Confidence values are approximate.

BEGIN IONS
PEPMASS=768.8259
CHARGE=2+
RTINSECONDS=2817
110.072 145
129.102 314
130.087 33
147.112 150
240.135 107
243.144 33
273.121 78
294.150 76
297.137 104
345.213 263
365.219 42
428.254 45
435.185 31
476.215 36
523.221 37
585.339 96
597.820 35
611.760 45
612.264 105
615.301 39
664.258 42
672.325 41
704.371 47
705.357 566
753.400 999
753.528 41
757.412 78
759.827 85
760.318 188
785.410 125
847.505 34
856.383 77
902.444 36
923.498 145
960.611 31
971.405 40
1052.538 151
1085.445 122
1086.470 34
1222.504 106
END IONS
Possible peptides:
1. QWHNDC(+57.02)FNC(+57.02)KK [99%]
Modified residues: carbamidomethylation on C6 and carbamidomethylation on C9 | Explained intensity: 29% | Bonds covered: 5 of 10
Assignments:
| m/z | ion |
|---|---|
| 110.072 | imm(H) |
| 129.102 | y1-18 |
| 130.087 | y1-17 |
| 147.112 | y1 |
| 297.137 | b2-18 |
| 611.760 | y9^2+ |
| 759.827 | parent-18^2+ |
| 760.318 | parent-17^2+ |
| 856.383 | y6 |
| 971.405 | y7 |
| 1085.445 | y8 |
| 1222.504 | y9 |

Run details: The biological source of the sample is Homo sapiens. Recorded for this sample: material: cell line; strain: PEO1. Digestion enzyme: trypsin. The fragments were produced by HCD.